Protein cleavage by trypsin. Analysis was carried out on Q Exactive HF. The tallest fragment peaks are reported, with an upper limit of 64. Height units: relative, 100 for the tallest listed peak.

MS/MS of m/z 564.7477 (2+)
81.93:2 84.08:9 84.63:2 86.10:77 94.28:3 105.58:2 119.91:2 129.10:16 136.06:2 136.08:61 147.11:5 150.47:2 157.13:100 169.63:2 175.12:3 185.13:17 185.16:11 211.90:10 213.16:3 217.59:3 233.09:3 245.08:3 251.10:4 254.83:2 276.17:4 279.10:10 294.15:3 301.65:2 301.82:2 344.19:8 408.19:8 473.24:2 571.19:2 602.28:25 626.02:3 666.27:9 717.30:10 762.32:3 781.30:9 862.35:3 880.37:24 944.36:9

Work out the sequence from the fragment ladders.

The precursor m/z of 564.7477 at charge 2+ translates to a neutral mass of 1127.481 Da.

In the y series, reading runs from the C-terminus and begins at water plus a proton (19.018):
y1 147.11: +128.09 = K
y2 294.15: +147.04 = M(+15.99)
y3 408.19: +114.04 = N
y5 666.27: +258.08 = perhaps E + E
y6 781.30: +115.03 = D
y7 944.36: +163.06 = Y
Delta (MH+ - last y): 184.13 = possibly A + L/I

That gives <184.13>YD<258.08>NM[+15.9949]K; these steps do not settle the rest.

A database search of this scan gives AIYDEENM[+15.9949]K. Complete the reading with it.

AI weighs 184.121, for the gap of 184.13.
EE weighs 258.085, for the gap of 258.08.
Total: 1127.480 Da calculated, 1127.481 Da from the precursor.

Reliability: high
Interpreted peaks:
- 157.13: a2
- 86.10: imm(L/I)
- 136.08: imm(Y)
- 880.37: y7-CH4SO
- 185.13: b2
- 129.10: y1-H2O
- 717.30: y6-CH4SO
- 279.10: int YD
- 781.30: y6
- 666.27: y5
- 84.08: imm(K-NH3)
- 944.36: y7
- 408.19: y3
- 147.11: y1
- 251.10: int YD-CO
- 294.15: y2
- 473.24: y4-CH4SO